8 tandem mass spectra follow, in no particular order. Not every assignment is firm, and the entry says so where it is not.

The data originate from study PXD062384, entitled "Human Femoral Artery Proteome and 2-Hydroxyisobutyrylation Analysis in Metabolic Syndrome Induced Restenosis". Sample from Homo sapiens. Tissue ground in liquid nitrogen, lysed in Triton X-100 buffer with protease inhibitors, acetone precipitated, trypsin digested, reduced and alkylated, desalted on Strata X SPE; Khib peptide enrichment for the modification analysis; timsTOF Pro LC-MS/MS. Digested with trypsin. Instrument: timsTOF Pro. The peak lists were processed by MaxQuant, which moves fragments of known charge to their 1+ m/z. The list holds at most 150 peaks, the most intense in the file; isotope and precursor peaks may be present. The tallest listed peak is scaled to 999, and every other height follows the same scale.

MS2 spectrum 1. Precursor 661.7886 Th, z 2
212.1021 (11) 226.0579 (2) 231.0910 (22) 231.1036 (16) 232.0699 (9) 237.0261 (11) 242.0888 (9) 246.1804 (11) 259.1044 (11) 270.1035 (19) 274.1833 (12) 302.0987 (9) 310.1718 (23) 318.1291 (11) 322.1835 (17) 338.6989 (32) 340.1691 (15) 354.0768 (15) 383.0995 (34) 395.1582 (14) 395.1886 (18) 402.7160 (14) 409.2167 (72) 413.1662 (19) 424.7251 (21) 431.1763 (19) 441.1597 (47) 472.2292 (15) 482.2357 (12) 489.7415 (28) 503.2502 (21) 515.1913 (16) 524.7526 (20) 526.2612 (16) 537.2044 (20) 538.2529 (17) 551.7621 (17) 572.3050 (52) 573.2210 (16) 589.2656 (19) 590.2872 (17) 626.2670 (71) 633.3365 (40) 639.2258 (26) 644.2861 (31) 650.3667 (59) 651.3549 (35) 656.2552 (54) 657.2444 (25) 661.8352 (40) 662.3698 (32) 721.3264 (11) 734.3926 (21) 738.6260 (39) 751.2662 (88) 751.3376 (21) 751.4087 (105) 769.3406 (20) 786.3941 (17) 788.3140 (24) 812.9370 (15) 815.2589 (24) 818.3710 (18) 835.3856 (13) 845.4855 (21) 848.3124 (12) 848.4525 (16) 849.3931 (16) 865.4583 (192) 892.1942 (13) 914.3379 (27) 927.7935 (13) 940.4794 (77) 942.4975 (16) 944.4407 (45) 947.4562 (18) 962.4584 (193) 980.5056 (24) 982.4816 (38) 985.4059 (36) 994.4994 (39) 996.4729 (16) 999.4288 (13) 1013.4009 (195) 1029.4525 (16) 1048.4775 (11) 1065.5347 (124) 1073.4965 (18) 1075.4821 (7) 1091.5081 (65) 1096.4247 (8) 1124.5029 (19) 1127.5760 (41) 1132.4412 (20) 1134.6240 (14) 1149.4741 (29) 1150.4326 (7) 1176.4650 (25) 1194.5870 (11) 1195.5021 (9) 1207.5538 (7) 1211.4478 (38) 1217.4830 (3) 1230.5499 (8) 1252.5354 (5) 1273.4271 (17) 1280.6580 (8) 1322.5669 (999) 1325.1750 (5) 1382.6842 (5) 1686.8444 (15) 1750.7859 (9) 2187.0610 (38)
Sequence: AC(cam)EPGVDYVYK with a sodium ion in place of a proton (+21.982 Da); the site is not settled (probable)
Neutral mass: 1321.563 Da
Peak annotations: 310.1718 y2; 572.3050 y4; 786.3941 y6; 940.4794 y8; 1091.5081 y9; 626.2670 y10^2; 383.0995 b3; 751.2662 b7; 914.3379 b8; 1013.4009 b9; 1176.4650 b10; 1073.4965 y9-18; 985.4059 a9; 1322.5669 p

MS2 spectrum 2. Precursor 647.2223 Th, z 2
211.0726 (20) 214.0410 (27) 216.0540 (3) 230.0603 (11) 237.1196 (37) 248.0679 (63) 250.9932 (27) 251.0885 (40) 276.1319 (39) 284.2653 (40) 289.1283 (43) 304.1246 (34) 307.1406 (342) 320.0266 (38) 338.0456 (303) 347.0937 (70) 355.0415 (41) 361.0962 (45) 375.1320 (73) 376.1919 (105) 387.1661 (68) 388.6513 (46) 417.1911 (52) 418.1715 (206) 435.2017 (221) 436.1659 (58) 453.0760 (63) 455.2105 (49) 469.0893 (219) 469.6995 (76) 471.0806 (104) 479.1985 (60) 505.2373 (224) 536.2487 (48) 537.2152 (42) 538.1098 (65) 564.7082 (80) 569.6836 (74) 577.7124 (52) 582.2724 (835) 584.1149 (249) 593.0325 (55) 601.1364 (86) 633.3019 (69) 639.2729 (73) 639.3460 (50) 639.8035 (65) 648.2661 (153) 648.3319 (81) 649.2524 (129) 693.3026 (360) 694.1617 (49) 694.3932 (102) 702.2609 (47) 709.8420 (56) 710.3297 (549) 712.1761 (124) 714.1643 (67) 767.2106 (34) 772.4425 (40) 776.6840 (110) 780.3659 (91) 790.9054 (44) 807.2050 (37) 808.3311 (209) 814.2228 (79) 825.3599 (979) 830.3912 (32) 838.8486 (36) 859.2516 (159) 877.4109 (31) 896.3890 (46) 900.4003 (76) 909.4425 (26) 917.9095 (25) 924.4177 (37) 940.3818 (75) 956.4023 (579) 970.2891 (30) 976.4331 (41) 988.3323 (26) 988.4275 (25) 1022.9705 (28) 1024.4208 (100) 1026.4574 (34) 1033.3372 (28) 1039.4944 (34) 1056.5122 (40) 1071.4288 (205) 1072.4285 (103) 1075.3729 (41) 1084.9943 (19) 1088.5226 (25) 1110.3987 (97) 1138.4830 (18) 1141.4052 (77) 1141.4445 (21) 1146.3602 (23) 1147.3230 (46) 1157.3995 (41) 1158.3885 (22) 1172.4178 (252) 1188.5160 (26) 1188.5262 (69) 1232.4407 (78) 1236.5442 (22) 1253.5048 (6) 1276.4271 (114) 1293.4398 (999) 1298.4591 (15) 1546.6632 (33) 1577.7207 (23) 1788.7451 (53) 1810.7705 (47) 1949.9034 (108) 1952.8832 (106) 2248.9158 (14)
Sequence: C(cys)DMDQFQC(cam)K (probable)
Modified residues: cysteinylation on C1 and carbamidomethylation on C8 | Elemental formula: C49H76N14O19S4 | Cleavages seen: 8 of 8 | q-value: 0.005 | Neutral mass: 1292.430 Da
Peak annotations: 307.1406 y2; 435.2017 y3; 582.2724 y4; 710.3297 y5; 825.3599 y6; 956.4023 y7; 1071.4288 y8; 338.0456 b2; 469.0893 b3; 584.1149 b4; 712.1761 b5; 859.2516 b6; 1147.3230 b8; 417.1911 y3-18; 418.1715 y3-17; 693.3026 y5-17; 808.3311 y6-17; 469.6995 y7-18^2; 694.1617 b5-18; 970.2891 b7-17; 1293.4398 p; 375.1320 int(MDQ); 436.1659 int(FQC(cam)); 1072.4285 y8+i

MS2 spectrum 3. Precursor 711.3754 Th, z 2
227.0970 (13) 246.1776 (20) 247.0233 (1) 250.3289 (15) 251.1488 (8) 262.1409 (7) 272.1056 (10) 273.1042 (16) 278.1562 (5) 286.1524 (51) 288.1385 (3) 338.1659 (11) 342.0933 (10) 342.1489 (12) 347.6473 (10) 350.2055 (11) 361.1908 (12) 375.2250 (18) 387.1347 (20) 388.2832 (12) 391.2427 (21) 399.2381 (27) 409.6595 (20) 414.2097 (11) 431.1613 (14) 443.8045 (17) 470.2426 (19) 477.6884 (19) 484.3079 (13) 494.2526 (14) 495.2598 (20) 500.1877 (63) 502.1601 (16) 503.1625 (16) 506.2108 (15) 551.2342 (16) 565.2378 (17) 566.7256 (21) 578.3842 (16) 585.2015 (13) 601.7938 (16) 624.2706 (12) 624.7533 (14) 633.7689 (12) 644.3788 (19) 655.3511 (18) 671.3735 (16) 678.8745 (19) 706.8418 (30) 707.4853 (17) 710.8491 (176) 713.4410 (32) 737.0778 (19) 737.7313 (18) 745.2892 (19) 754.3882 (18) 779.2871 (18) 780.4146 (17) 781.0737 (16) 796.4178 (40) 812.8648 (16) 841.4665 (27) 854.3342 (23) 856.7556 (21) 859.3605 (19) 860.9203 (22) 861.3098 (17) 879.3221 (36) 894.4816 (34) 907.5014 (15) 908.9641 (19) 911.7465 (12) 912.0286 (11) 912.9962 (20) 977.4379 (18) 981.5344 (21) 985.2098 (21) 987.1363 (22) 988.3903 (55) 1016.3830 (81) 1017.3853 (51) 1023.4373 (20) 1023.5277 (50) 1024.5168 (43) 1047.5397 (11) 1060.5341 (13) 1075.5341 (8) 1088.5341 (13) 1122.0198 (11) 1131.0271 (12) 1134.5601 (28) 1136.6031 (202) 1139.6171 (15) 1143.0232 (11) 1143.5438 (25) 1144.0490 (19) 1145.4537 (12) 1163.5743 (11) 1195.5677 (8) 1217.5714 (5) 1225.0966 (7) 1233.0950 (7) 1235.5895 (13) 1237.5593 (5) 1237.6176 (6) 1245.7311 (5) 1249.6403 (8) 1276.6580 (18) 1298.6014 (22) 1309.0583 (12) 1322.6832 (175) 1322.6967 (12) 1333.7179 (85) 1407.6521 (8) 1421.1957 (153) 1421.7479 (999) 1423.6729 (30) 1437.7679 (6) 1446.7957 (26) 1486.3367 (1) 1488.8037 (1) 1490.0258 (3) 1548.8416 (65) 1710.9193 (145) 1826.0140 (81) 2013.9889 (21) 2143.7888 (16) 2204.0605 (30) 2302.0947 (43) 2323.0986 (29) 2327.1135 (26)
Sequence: VWLEVEPVGMLK + a sodium ion in place of a proton (+21.982 Da) (site open) (uncertain)
Neutral mass: 1420.736 Da
Peak annotations: 391.2427 y3; 644.3788 y6; 894.4816 y8; 1023.5277 y9; 1136.6031 y10; 1322.6832 y11; 286.1524 b2; 399.2381 b3; 1421.7479 p

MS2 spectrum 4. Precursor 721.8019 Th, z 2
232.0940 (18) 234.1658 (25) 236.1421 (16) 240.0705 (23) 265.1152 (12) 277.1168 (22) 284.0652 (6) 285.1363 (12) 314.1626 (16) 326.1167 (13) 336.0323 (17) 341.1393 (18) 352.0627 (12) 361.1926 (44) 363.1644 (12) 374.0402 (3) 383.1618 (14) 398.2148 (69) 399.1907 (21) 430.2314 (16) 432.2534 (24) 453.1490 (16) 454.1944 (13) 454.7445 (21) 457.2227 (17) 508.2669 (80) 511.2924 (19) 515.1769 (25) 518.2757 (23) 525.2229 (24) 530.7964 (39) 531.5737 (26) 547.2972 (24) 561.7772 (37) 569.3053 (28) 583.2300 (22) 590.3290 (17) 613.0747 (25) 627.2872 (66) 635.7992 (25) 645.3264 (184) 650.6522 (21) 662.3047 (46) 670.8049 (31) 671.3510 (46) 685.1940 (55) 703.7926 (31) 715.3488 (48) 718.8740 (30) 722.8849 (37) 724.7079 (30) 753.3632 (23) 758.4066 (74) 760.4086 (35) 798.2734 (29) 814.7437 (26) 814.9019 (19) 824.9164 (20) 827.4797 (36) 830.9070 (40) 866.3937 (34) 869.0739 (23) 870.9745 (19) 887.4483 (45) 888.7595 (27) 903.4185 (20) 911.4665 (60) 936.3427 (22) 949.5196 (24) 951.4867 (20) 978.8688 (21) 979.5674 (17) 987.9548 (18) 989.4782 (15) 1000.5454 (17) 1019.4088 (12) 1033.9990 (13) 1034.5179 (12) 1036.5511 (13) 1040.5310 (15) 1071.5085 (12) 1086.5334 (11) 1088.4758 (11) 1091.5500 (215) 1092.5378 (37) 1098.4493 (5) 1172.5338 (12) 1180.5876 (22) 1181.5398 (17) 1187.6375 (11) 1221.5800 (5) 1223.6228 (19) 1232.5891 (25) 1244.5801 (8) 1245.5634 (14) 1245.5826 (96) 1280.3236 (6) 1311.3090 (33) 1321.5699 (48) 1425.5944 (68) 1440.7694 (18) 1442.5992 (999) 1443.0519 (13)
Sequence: C(cys)EGFELHFWR (probable)
Modified residues: cysteinylation on C1 | Elemental formula: C65H87N17O17S2 | Cleavages seen: 7 of 9 | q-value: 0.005 | Neutral mass: 1441.589 Da
Peak annotations: 361.1926 y2; 508.2669 y3; 645.3264 y4; 758.4066 y5; 887.4483 y6; 1034.5179 y7; 1091.5500 y8; 352.0627 b2; 685.1940 b5; 798.2734 b6; 1442.5992 p

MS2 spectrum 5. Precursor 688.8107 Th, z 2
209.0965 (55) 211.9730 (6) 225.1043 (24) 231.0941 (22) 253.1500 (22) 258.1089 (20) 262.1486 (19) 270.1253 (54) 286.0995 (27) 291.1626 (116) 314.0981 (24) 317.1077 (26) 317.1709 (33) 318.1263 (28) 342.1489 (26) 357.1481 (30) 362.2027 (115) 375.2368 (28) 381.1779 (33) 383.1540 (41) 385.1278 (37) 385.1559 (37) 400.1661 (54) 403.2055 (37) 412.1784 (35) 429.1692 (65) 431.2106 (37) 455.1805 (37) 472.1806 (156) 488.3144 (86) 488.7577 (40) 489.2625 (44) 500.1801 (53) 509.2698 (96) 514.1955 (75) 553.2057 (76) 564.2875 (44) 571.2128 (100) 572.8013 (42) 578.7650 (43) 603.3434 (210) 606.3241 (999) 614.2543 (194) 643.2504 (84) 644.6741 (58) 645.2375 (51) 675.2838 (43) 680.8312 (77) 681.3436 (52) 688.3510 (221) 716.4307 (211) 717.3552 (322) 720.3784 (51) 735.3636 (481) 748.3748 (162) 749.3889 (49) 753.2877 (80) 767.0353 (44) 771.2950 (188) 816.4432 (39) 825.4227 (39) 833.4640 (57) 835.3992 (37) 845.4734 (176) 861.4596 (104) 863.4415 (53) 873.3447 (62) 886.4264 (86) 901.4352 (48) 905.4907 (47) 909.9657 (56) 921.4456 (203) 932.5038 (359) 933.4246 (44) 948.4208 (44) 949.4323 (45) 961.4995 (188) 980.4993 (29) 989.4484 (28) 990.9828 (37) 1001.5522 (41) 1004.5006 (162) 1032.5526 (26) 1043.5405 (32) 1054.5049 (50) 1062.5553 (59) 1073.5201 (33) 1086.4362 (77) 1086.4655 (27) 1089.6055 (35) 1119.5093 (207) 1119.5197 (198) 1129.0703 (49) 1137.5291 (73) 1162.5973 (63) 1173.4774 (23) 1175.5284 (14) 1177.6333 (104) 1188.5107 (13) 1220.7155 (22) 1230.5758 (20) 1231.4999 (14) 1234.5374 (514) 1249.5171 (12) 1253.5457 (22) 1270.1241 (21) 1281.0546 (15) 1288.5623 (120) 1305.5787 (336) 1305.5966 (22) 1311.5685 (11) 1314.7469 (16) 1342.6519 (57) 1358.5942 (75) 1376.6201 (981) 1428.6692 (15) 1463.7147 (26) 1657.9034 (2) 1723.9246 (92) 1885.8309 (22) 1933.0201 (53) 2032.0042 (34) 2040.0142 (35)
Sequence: AAD(-h2o)DTWEPFASGK (uncertain); or AADDT(-h2o)WEPFASGK (outside chance); or AADD(-h2o)TWEPFASGK (outside chance)
Positional isomers that this scan does not fully resolve.
Neutral mass: 1375.607 Da
Peak annotations, taking the likeliest candidate: 291.1626 y3; 362.2027 y4; 509.2698 y5; 606.3241 y6; 735.3636 y7; 921.4456 y8; 1137.5291 y10; 1234.5374 y11; 1305.5787 y12; 771.2950 b7; 1086.4655 b10; 1173.4774 b11; 717.3552 y7-18; 1004.5006 y9-18; 1119.5093 y10-18; 1288.5623 y12-17; 753.2877 b7-18; 314.0981 int(D(-h2o)DT); 500.1801 int(D(-h2o)DTW)

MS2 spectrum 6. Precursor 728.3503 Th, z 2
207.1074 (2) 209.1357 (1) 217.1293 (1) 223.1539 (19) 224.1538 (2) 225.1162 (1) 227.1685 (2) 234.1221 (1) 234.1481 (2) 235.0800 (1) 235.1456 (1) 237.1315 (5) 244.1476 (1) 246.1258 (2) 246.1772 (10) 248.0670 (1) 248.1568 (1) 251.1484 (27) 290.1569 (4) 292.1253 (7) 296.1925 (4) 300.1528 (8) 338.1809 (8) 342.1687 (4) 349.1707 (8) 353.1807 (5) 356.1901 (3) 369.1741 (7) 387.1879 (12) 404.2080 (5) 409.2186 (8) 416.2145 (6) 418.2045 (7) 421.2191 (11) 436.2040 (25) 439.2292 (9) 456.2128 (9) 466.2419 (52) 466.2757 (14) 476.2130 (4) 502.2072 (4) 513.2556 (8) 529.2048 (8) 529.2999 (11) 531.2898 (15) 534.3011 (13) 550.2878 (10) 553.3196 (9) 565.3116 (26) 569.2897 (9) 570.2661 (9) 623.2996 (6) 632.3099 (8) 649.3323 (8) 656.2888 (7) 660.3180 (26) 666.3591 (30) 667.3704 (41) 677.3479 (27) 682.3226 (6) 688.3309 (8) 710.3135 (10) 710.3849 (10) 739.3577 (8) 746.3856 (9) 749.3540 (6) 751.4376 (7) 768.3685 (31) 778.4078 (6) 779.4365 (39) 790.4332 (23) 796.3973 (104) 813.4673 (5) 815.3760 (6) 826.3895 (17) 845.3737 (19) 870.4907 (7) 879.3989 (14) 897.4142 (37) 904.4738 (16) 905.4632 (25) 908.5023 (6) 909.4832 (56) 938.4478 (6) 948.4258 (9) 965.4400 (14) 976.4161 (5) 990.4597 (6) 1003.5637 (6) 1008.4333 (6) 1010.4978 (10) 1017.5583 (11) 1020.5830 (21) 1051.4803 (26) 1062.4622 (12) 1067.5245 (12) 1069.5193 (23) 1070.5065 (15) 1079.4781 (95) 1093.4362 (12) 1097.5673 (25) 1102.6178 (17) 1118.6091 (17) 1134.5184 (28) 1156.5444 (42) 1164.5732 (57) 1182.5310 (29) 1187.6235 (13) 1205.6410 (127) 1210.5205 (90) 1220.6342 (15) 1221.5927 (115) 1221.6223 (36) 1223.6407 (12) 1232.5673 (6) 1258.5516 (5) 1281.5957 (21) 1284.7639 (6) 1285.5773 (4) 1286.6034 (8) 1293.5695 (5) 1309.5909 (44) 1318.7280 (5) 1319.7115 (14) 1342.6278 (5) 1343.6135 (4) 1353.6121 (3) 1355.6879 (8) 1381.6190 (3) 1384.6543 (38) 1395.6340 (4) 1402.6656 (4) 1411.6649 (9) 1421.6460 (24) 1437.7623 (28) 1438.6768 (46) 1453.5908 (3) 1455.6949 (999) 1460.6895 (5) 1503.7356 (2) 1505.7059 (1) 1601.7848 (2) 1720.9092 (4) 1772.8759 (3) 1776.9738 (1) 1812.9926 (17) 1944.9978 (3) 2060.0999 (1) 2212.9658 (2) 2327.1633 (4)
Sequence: AYGPGIEPTGNMVK + a sodium ion in place of a proton (+21.982 Da) (site open) (probable)
Neutral mass: 1454.686 Da
Peak annotations: 649.3323 y6; 746.3856 y7; 897.4142 y8; 1010.4978 y9; 1067.5245 y10; 1164.5732 y11; 1221.5927 y12; 1384.6543 y13; 710.3135 b7; 965.4400 b10; 1079.4781 b11; 1210.5205 b12; 1309.5909 b13; 632.3099 y6-17; 879.3989 y8-18; 1062.4622 b11-17; 682.3226 a7; 1051.4803 a11; 1182.5310 a12; 1281.5957 a13; 1455.6949 p

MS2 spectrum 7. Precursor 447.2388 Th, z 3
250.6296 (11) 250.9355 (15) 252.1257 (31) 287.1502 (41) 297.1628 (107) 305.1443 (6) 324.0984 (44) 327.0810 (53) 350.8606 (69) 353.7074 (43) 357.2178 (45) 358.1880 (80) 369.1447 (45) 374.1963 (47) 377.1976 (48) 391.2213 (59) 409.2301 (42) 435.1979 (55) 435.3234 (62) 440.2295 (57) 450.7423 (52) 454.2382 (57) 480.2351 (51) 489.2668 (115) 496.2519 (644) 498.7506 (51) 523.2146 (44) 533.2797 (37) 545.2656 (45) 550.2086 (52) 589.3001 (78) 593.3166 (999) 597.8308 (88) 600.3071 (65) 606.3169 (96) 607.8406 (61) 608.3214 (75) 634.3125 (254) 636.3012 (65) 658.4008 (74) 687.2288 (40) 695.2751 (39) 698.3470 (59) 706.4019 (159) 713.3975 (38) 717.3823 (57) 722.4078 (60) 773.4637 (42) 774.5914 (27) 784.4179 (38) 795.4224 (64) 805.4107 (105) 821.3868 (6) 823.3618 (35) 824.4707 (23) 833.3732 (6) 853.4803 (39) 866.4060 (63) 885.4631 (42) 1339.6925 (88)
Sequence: (+26)-LNWGHIPSHPR (uncertain)
Neutral mass: 1338.695 Da
Peak annotations: 409.2301 y3; 593.3166 y5; 297.1628 y5^2; 706.4019 y6; 353.7074 y6^2; 450.7423 y8^2; 440.2295 b3; 634.3125 b5; 374.1963 b6^2; 391.2213 y3-18; 606.3169 a5

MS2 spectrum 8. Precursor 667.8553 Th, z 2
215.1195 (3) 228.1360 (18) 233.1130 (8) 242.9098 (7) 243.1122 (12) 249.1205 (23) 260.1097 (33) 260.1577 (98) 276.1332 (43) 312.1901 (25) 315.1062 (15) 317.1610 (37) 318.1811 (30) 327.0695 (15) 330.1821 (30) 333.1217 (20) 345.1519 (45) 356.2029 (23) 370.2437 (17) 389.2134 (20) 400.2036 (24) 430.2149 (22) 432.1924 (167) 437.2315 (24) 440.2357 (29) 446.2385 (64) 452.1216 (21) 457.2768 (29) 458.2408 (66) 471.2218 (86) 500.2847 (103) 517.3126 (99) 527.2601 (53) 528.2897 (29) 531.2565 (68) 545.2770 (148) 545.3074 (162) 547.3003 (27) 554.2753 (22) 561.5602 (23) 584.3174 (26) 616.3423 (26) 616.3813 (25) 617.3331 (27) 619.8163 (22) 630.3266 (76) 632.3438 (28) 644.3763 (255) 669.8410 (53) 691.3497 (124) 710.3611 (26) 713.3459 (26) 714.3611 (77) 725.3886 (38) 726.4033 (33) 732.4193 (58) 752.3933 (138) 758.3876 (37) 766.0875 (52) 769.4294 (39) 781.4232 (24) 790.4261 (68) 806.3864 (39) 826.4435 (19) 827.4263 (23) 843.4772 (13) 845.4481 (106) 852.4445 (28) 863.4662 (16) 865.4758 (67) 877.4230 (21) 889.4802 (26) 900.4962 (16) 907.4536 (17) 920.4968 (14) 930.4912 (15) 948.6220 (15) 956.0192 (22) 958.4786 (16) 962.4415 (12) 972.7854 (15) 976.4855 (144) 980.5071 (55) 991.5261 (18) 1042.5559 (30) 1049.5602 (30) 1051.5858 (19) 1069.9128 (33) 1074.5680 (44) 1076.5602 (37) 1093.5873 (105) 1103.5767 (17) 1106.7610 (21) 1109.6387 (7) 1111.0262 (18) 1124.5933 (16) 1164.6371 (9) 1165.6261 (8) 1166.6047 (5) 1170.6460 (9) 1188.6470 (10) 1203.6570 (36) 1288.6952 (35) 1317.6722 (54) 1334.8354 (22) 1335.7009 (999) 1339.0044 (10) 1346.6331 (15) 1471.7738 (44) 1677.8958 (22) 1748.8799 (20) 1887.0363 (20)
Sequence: GLFQVVSGGMVLQ (probable)
Modified residues: none | Elemental formula: C60H99N15O17S | Cleavages seen: 9 of 12 | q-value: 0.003 | Neutral mass: 1333.696 Da | Cleavage: one end was not made by the enzyme
Peak annotations: 260.1577 y2; 547.3003 y5; 691.3497 y7; 790.4261 y8; 889.4802 y9; 318.1811 b3; 446.2385 b4; 545.3074 b5; 644.3763 b6; 845.4481 b9; 976.4855 b10; 1188.6470 b12; 528.2897 b5-17; 827.4263 b9-18; 958.4786 b10-18; 1170.6460 b12-18; 517.3126 a5; 616.3813 a6; 333.1217 int(SGGM)